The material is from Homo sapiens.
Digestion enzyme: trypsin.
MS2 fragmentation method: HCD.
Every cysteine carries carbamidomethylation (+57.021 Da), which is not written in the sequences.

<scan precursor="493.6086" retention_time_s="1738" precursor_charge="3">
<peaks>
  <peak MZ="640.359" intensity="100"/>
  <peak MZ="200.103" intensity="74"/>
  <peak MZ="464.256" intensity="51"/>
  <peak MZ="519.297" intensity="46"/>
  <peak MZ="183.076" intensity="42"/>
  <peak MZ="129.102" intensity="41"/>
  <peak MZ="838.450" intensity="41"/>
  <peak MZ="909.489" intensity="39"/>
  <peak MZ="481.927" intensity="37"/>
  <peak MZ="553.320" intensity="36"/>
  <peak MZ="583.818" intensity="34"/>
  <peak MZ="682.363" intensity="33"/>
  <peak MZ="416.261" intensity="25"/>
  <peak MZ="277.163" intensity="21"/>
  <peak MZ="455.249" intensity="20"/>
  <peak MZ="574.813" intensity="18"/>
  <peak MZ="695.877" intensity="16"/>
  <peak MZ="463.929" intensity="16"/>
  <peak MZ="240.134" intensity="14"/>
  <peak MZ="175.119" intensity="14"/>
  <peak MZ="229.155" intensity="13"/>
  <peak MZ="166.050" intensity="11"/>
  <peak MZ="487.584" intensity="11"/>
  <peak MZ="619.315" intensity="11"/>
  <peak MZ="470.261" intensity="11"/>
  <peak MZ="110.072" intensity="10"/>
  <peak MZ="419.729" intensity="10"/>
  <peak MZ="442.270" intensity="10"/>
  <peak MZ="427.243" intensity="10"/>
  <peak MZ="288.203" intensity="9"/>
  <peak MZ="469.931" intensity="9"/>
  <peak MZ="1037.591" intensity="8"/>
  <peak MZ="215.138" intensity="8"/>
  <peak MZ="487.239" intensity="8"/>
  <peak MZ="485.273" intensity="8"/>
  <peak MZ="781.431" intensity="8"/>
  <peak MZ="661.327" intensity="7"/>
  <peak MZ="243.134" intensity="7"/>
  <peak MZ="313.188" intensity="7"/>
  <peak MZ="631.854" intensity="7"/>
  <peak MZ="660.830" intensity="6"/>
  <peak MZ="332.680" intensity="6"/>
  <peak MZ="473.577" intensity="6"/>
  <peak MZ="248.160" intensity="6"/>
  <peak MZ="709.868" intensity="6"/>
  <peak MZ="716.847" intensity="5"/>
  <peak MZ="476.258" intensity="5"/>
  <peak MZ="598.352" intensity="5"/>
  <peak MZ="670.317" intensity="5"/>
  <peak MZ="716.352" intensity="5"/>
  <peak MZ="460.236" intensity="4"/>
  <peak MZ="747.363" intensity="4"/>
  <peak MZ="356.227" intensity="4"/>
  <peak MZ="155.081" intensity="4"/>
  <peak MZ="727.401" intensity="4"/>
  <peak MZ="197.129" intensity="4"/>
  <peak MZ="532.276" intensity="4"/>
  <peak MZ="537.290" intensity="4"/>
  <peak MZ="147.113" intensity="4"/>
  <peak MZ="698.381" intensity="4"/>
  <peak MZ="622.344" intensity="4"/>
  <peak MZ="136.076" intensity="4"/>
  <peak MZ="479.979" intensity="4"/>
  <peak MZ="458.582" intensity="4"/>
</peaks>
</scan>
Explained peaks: 110.07 (imm H), 175.12 (y1), 183.08 (b2-17), 200.10 (b2), 215.14 (LE-28 internal), 243.13 (LE internal), 277.16 (y4^2), 288.20 (y2), 313.19 (b3), 332.68 (y5-18^2), 356.23 (KAGV internal), 416.26 (y3), 419.73 (y7^2), 427.24 (y11^3), 455.25 (y8^2), 469.93 (y12^3), 519.30 (y9^2), 532.28 (b10^2), 553.32 (y4), 574.81 (y10-18^2), 583.82 (y10^2), 640.36 (y11^2), 682.36 (y5), 695.88 (y12-17^2), 698.38 (b7), 781.43 (y6), 838.45 (y7), 909.49 (y8), 1037.59 (y9)
Top candidate: AQLEKAGVEHQLR (almost certain, 99%)
PTMs: none; Share of listed intensity explained: 66%; Bond coverage: 12 of 12; Protein: Aurora kinase A (AURKA, O14965); Protein's organism: Homo sapiens